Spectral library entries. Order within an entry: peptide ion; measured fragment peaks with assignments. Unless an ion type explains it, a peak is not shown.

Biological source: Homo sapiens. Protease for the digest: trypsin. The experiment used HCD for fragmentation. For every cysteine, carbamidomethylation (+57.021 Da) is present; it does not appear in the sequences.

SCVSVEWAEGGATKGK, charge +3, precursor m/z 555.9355
102.0555   0.14 Imm-E
129.1025   1.00 y1-H2O
130.0865   0.11 y1-NH3
147.1129   0.19 y1
159.0918   0.33 Imm-W
187.1080   0.18 y2-NH3
220.0751   0.13 a2
248.0701   0.49 b2
316.1503   0.12 int. SVE
567.2849   0.10 y11++
618.3582   0.32 y7
660.3330   0.25 y13++
709.8685   0.25 y14++
747.3992   0.23 y8
818.4360   0.18 y9
1004.5207   0.13 y10
Chance of being right: 0.99

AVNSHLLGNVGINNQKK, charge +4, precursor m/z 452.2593
110.0724   0.08 Imm-H
129.1035   0.14 y1-H2O
143.1194   1.00 a2
147.1139   0.08 y1
171.1142   0.21 b2
339.1441   0.20 int. NSH
401.2358   0.21 y7++
478.9486   0.19 y13+++
536.3052   0.07 y10++
545.9750   0.21 y15+++
592.8475   0.06 y11++
614.3288   0.20 y5-NH3
622.3375   0.16 b6
631.3578   0.51 y5
649.3899   0.09 y12++
744.4388   0.19 y6
801.4644   0.73 y7
Chance of being right: 0.99